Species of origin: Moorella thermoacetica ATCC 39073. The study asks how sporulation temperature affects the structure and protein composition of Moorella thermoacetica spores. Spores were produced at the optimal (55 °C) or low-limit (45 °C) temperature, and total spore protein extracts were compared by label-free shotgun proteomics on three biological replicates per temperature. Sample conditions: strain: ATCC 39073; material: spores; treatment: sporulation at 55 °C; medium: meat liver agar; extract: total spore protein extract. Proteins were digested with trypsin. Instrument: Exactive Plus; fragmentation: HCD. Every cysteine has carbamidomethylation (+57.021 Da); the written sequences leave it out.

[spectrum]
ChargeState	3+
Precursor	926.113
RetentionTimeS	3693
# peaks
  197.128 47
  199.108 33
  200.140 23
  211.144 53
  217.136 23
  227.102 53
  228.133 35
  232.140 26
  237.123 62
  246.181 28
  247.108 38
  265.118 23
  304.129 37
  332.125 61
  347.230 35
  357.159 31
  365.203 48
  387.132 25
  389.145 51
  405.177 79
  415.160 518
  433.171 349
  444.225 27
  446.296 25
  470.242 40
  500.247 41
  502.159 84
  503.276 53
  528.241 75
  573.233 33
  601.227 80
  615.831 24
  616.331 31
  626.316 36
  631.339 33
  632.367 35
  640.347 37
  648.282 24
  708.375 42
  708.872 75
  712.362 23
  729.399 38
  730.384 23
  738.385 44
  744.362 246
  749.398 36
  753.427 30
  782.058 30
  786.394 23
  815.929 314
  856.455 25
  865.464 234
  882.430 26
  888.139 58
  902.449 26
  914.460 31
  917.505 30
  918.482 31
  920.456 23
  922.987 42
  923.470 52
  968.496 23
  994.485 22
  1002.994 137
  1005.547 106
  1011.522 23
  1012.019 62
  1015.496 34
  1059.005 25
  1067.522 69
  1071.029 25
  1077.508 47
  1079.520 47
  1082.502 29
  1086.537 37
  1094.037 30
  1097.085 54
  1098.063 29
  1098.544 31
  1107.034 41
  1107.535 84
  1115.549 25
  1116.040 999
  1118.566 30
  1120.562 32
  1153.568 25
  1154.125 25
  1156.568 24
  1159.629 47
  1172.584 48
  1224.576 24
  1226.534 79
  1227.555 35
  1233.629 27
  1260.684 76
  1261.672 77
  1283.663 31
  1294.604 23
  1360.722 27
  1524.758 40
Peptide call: [Gln->pyro-Glu]-QGYTLPECDVPGKVEDYLPEATRR
Posterior probability: 0.90
PTMs: cyclisation to pyroglutamate on the N-terminus; Monoisotopic mass: 2775.3174 Da; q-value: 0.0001; Protein match: Probable glycine dehydrogenase (decarboxylating) subunit 2 (gcvPB, Q2RH49); Protein's organism: Moorella thermoacetica; Order not fixed by the main ion series: Q1-Y3, C8-D9, P11-D16, Y17-L18, P19-R24
Annotated peaks:
- 729.40: y6
- 365.20: y6++
- 1005.55: y8
- 503.28: y8++
- 815.93: y14++
- 865.46: y15++
- 1002.99: y17++
- 1067.52: y18++
- 1116.04: y19++
- 1172.58: y20++
- 332.13: b3
- 433.17: b4
- 730.38: y12-NH3++
- 856.46: y15-H2O++
- 914.46: y16-NH3++
- 994.49: y17-NH3++
- 1059.01: y18-NH3++
- 1107.03: y19-H2O++
- 1107.54: y19-NH3++
- 415.16: b4-H2O
- 528.24: b5-H2O
- 304.13: a3
- 405.18: a4
- 197.13: internal-VP
- 199.11: internal-PE-CO
- 211.14: internal-LP
- 227.10: internal-PE
- 237.12: internal-YT-CO
- 247.11: internal-YT-H2O
- 265.12: internal-YT
- 387.13: internal-PEC
- 502.16: internal-PECD
- 601.23: internal-PECDV
- 626.32: internal-PGKVED